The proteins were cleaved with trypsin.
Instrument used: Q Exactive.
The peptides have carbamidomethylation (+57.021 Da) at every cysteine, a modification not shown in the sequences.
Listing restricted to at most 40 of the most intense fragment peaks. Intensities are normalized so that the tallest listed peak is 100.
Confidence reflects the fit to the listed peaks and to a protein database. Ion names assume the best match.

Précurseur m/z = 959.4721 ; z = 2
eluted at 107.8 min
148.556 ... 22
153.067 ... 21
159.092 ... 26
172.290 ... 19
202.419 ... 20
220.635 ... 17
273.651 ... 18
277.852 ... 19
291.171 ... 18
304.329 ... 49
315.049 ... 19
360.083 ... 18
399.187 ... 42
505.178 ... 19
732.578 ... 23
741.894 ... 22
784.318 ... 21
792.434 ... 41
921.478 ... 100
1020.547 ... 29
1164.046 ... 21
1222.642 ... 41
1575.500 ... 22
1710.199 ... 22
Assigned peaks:
m/z 921.478: y9
m/z 792.434: y8
m/z 1222.642: y12
m/z 1020.547: y10
Best candidate: FAGGDFTTTVEAFIAASGR
Conf.: 60%